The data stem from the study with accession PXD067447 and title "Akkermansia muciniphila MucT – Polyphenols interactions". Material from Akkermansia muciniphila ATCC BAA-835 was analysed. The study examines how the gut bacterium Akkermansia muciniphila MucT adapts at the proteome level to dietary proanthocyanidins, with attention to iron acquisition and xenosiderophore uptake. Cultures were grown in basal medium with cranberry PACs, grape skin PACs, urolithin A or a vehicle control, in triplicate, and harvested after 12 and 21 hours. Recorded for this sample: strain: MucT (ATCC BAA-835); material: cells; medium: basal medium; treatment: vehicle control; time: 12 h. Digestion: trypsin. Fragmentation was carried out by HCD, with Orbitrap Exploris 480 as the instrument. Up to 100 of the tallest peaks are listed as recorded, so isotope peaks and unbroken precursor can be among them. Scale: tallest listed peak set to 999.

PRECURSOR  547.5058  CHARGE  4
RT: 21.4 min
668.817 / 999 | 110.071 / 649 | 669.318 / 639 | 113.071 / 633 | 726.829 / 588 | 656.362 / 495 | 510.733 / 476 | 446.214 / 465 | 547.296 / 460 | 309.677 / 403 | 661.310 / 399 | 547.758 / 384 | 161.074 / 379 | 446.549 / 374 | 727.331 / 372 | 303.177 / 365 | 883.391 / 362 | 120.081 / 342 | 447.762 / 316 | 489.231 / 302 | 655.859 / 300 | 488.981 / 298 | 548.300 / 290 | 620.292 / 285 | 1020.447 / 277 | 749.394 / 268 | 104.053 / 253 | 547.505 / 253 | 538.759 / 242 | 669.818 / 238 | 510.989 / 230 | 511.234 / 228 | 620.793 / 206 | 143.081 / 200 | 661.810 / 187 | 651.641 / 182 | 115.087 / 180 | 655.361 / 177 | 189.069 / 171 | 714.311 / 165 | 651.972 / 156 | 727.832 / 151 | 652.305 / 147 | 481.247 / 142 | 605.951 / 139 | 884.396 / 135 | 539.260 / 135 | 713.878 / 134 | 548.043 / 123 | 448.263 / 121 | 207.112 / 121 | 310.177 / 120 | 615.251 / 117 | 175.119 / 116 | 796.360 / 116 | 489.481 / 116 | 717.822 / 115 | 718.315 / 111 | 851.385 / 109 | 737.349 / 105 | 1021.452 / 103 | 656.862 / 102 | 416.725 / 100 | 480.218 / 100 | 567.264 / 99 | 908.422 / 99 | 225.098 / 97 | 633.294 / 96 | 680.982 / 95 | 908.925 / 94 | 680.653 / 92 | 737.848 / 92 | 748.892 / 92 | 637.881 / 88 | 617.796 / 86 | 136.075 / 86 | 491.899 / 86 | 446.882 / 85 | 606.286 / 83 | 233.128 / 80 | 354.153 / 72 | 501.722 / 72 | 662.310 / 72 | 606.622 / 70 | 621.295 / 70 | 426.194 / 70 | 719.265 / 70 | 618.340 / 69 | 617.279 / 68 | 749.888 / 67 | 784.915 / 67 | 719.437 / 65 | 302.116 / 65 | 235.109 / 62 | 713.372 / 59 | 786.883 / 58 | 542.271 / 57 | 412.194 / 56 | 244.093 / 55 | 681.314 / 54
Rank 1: FSHNEVHPYDEVDWTRR, 0.99
Modified residues: none | Monoisotopic mass: 2185.9930 Da | Mass error: +0.5 ppm | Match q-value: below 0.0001 | Organism: Akkermansia muciniphila | Order not fixed by the main ion series: N4-E5, V12-D13, W14-R16
Explained peaks: 668.817 y10++ | 110.071 imm H | 669.318 y10++ isotope | 446.214 y10+++ | 309.677 y4++ | 547.758 parent++++ isotope | 446.549 y10+++ isotope | 120.081 imm F | 489.231 y15++++ isotope | 488.981 y15++++ | 620.292 y9++ | 547.505 parent++++ | 538.759 y8++ | 669.818 y10++ 2nd isotope | 620.793 y9++ isotope | 651.641 y15+++ | 651.972 y15+++ isotope | 652.305 y15+++ 2nd isotope | 481.247 y7++ | 605.951 y14+++ | 539.260 y8++ isotope | 207.112 a2 | 310.177 y4++ isotope | 615.251 b5 | 175.119 y1 | 489.481 y15++++ 2nd isotope | 851.385 b7 | 737.349 y11++ | 416.725 y6++ | 480.218 int. HNEV | 908.422 y14++ | 680.982 y16+++ isotope | 908.925 y14++ isotope | 680.653 y16+++ | 737.848 y11++ isotope | 136.075 imm Y | 491.899 y11+++ | 446.882 y10+++ 2nd isotope | 606.286 y14+++ isotope | 354.153 b3-H2O | 606.622 y14+++ 2nd isotope | 621.295 y9++ 2nd isotope | 426.194 b7++ | 618.340 y4 | 235.109 b2 | 786.883 y12++ | 681.314 y16+++ 2nd isotope
Likely also present: GMMSTIHSYTNDQR, charge 3, m/z 547.58; its peaks: 189.069 b2 | 303.177 y2 | 633.294 y5 | 796.360 y6 | 883.391 y7 | 1020.447 y8